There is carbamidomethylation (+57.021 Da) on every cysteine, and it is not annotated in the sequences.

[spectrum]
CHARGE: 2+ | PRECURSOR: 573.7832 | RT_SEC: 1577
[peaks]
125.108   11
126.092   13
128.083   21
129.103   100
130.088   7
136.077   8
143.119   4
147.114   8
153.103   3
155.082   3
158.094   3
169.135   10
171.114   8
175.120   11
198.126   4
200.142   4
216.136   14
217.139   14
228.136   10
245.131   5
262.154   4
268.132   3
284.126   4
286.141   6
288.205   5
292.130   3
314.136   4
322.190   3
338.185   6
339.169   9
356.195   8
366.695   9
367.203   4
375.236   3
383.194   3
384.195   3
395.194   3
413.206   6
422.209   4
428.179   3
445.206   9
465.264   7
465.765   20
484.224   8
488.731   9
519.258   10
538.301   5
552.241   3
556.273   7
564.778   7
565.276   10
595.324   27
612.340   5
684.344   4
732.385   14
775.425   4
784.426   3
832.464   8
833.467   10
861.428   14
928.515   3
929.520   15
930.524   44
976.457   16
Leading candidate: GLEDHGYLSR
Posterior probability: 0.50
Alternatives: GLEHDGYLSR - 0.20
The order of two neighbouring residues is in doubt.
Assignments, taking the likeliest candidate:
175.120	y(1)
262.154	y(2)
375.236	y(3)
538.301	y(4)
595.324	y(5)
732.385	y(6)
366.695	y(6)++
976.457	y(8)
488.731	y(8)++
171.114	b(2)
552.241	b(5)
158.094	y(1)-NH3
153.103	b(2)-H2O
143.119	a(2)
564.778	precursor-H2O++
565.276	precursor-NH3++
136.077	Imm-Y

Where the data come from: The sample was obtained from Bombyx mori. Sample details: material: whole animal; time: egg, freshly laid (white); stage: egg. The protease here was trypsin. Run on Orbitrap Exploris 480, fragmented with HCD.